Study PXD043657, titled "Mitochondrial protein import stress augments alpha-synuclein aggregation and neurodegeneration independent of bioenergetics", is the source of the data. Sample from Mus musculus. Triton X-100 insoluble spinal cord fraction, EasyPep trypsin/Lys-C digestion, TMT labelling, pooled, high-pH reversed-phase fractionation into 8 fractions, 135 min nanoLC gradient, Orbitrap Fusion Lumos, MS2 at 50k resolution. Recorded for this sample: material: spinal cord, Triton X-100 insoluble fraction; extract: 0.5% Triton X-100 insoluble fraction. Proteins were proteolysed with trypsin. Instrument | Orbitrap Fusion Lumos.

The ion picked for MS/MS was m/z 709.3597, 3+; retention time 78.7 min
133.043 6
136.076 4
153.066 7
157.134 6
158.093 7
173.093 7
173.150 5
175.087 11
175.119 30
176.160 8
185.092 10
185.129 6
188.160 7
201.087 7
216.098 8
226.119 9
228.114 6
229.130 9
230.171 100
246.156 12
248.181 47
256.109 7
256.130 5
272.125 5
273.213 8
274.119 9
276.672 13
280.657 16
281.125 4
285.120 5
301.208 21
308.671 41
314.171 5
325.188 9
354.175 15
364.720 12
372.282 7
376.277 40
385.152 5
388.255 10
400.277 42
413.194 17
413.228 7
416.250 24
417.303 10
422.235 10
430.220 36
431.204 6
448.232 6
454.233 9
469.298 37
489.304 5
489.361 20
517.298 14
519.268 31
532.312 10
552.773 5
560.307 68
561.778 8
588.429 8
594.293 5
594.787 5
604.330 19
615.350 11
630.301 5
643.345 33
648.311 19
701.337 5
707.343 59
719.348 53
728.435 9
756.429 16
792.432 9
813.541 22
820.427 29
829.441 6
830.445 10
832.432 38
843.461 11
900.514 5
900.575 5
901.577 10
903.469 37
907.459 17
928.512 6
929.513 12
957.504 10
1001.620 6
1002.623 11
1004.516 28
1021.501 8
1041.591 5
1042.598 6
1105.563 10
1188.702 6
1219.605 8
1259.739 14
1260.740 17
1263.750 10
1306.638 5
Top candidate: (tmt)-AVC(cam)M(ox)LSNTTAIAEAW(ox)AR
Reliability: fairly high
Alternative assignments: none
Chemical formula: C87[13C]4H149N24[15N]O29S2
Calculated mass: 2125.0499 Da
Precursor mass error: +3.5 ppm
Explained intensity: 53%
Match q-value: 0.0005
Order not fixed by the main ion series: none
Peak assignments: 133.043 = C(cam) immonium; 158.093 = y_1-NH3; 175.119 = y_1; 229.130 = y_2-NH3; 230.171 = tag ion; 246.156 = y_2; 272.125 = int AEA; 273.213 = a_1; 301.208 = b_1; 314.171 = int IAE; 372.282 = a_2; 400.277 = b_2; 430.220 = y_3-H2O; 431.204 = y_3-NH3; 448.232 = y_3; 519.268 = y_4; 532.312 = a_3; 560.307 = b_3; 630.301 = y_5-H2O; 643.345 = b_4-CH4SO; 648.311 = y_5; 701.337 = y_6-H2O; 707.343 = b_4; 719.348 = y_6; 756.429 = b_5-CH4SO; 792.432 = a_5; 820.427 = b_5; 832.432 = y_7; 843.461 = b_6-CH4SO; 903.469 = y_8; 907.459 = b_6; 957.504 = b_7-CH4SO; 1004.516 = y_9; 1021.501 = b_7; 1105.563 = y_10; 1219.605 = y_11; 1306.638 = y_12